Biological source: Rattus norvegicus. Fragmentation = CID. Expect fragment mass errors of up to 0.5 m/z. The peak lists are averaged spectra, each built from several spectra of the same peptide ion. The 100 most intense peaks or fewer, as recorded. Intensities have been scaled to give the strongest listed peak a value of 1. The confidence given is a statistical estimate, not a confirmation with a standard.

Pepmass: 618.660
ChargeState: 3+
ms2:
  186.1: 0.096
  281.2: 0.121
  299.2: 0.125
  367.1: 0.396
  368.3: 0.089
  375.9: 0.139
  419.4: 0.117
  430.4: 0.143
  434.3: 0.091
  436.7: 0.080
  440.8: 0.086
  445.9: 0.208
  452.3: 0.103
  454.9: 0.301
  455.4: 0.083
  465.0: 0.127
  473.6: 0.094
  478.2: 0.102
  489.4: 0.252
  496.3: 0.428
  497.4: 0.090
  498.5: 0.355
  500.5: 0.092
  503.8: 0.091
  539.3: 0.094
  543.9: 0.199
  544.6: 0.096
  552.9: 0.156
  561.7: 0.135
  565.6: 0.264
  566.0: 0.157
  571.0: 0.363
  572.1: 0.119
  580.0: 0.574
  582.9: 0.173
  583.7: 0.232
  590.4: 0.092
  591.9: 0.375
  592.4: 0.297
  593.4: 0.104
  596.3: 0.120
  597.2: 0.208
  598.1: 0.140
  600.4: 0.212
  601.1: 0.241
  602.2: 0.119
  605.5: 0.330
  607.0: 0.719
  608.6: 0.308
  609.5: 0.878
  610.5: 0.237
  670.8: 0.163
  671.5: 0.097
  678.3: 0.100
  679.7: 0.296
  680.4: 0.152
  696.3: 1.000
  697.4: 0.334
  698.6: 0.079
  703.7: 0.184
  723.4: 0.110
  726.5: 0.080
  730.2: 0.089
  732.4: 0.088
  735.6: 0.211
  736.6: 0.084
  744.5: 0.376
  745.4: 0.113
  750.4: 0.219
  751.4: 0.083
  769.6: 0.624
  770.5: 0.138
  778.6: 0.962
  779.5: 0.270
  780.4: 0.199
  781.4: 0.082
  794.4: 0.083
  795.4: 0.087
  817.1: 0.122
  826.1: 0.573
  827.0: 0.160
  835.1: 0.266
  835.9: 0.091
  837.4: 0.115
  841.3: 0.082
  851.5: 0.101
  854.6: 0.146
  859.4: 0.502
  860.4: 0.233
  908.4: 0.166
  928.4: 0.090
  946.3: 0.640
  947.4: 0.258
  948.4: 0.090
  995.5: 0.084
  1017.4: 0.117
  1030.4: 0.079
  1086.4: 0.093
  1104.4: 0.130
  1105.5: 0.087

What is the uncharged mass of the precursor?
It is 1852.958 Da, since (m/z − 1.00728) × 3 gives that value.

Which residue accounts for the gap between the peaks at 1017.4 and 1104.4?
Observed 87.0, residue mass 87.0, matched to serine (S).

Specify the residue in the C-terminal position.
Lysine, K.

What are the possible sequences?
GKLPGPTVSASYSLEYGK
Confidence: 99%

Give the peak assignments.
[(367.1, "y3"), (496.3, "y4"), (609.5, "y5"), (696.3, "y6"), (859.4, "y7"), (946.3, "y8"), (1017.4, "y9"), (1104.4, "y10"), (552.9, "y10++"), (778.6, "y15++"), (835.1, "y16++"), (299.2, "b3"), (750.4, "b8"), (375.9, "b8++"), (837.4, "b9"), (419.4, "b9++"), (908.4, "b10"), (454.9, "b10++"), (995.5, "b11"), (498.5, "b11++"), (580.0, "b12++"), (744.5, "b15++"), (826.1, "b16++"), (854.6, "b17++"), (478.2, "y4-H2O"), (281.2, "b3-H2O"), (732.4, "b8-H2O"), (571.0, "b12-H2O++"), (186.1, "b2 or y2-H2O"), (368.3, "y3 isotope"), (497.4, "y4 isotope"), (610.5, "y5 isotope"), (697.4, "y6 isotope"), (751.4, "b8 isotope"), (860.4, "y7 isotope"), (947.4, "y8 isotope"), (1105.5, "y10 isotope")]

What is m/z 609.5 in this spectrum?
The annotation at m/z 609.5 is y5, which stands for the last 5 residues (LEYGK), charge 1+.

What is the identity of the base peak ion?
The signal at m/z 696.3 is annotated y6: the last 6 residues (SLEYGK), charge 1+.

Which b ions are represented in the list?
b3, b8, b9, b10, b11, b12, b15, b16 and b17.

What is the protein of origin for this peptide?
Adenine phosphoribosyltransferase (Aprt, P36972), residues 90 to 107.